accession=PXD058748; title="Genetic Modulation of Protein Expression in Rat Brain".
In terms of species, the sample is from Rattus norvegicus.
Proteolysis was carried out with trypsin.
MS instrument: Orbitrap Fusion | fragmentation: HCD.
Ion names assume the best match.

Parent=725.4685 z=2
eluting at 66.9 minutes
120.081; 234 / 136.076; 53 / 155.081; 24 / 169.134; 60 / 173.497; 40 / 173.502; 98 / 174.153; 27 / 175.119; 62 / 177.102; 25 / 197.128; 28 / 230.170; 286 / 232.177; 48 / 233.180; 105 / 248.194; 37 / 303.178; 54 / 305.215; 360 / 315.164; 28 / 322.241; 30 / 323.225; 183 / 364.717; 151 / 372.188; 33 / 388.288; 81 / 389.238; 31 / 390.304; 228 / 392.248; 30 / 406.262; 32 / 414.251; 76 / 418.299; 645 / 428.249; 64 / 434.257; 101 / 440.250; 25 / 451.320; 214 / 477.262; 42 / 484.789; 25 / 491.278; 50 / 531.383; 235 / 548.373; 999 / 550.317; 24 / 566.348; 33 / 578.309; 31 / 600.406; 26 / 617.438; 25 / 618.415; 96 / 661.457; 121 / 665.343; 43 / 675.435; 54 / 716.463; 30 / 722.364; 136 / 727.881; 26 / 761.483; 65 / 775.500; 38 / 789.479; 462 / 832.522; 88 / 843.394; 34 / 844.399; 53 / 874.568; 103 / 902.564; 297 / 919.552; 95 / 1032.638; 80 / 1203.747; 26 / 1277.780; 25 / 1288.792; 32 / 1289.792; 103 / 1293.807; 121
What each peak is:
y1: 451.320
y2: 548.373
y3: 661.457
y4: 775.500
y5: 832.522
y6: 919.552
y7: 1032.638
b1: 418.299
b2: 531.383
b3: 618.415
b4: 675.435
b5: 789.479
b6: 902.564
b3-H2O: 600.406
a1: 390.304
a5: 761.483
a6: 874.568
parent-H2O²⁺: 716.463
int(LSGN): 372.188
whole tag: 305.215
Possible peptides:
#1 [+304.2071]-ILSGNLPK[+304.2071] (prob. 99%)
Precursor error: +0.9 ppm; Intensity explained: 60%; Bonds covered: 7 of 7; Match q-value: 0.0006; Order not shown by the fragments: none